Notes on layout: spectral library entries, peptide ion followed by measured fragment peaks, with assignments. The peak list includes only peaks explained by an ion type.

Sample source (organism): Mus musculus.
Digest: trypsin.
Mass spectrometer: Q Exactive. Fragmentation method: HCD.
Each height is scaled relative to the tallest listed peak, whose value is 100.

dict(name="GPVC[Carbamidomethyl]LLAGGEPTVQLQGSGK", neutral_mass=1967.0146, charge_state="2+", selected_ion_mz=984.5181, msms=[
    (1714.875,5,"y17"),
    (1554.849,17,"y16"),
    (1441.766,41,"y15"),
    (1328.683,79,"y14"),
    (1257.647,100,"y13"),
    (1251.652,3,"b13"),
    (1239.642,5,"y13-H2O"),
    (1200.626,30,"y12"),
    (1143.600,10,"y11"),
    (1125.593,3,"y11-H2O"),
    (1014.561,73,"y10"),
    (997.529,3,"y10-NH3"),
    (954.476,18,"b10"),
    (936.462,6,"b10-H2O"),
    (825.429,6,"b9"),
    (816.460,6,"y8"),
    (768.408,9,"b8"),
    (717.391,18,"y7"),
    (711.389,27,"b7"),
    (700.369,6,"y7-NH3"),
    (683.391,8,"a7"),
    (640.350,22,"b6"),
    (622.339,3,"b6-H2O"),
    (612.357,13,"a6"),
    (589.332,17,"y6"),
    (527.265,23,"b5"),
    (499.270,15,"y10-NH3^2+"),
    (476.246,13,"y5"),
    (470.244,5,"int PVC[Carbamidomethyl]L"),
    (459.223,7,"y5-NH3"),
    (458.242,6,"y5-H2O"),
    (414.182,11,"b4"),
    (387.206,15,"int C[Carbamidomethyl]LL"),
    (386.186,9,"a4"),
    (357.160,8,"int PVC[Carbamidomethyl]"),
    (348.189,22,"y4"),
    (291.168,3,"y3"),
    (274.123,9,"int C[Carbamidomethyl]L"),
    (254.151,9,"b3"),
    (246.129,3,"int C[Carbamidomethyl]L-CO"),
    (226.155,2,"a3"),
    (204.135,5,"y2"),
    (155.082,7,"b2"),
    (147.113,6,"y1")
])
Probability: 99%

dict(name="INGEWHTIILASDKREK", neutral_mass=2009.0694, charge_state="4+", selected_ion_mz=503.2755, msms=[
    (946.533,39,"y8"),
    (833.446,76,"y7"),
    (798.949,41,"y13^2+"),
    (762.407,70,"y6"),
    (705.908,68,"y12^2+"),
    (637.381,45,"y11^2+"),
    (633.002,70,"y16^3+"),
    (594.988,66,"y15^3+"),
    (560.358,51,"y4"),
    (473.770,32,"y8^2+"),
    (372.700,47,"y6-H2O^2+"),
    (228.135,36,"b2"),
    (159.091,44,"imm. W"),
    (147.113,100,"y1")
])
Probability: 99%

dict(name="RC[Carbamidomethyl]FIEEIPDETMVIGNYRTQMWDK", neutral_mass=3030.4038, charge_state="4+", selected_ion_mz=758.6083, msms=[
    (1510.772,4,"y12"),
    (1411.681,12,"y11"),
    (1298.591,14,"y10"),
    (1042.486,59,"y17^2+"),
    (1033.984,9,"y17-NH3^2+"),
    (1033.495,8,"y17-H2O^2+"),
    (994.453,26,"y16^2+ isotope"),
    (993.960,16,"y16^2+"),
    (948.464,53,"b7"),
    (936.458,17,"y15^2+"),
    (927.444,4,"y15-H2O^2+"),
    (920.473,18,"a7"),
    (872.429,12,"y14^2+ isotope"),
    (871.923,10,"y14^2+"),
    (835.377,100,"b6"),
    (821.402,13,"y13^2+"),
    (808.375,5,"y6"),
    (807.383,12,"a6"),
    (755.884,19,"y12^2+"),
    (706.339,34,"b5"),
    (695.330,35,"y17^3+"),
    (689.314,4,"b5-NH3"),
    (673.286,5,"int PDETMV"),
    (649.801,12,"y10^2+"),
    (577.292,12,"b4"),
    (448.219,4,"y3"),
    (443.182,9,"int PDET"),
    (342.131,17,"int PDE"),
    (262.140,4,"y2"),
    (213.087,22,"int PD")
])
Probability: 99%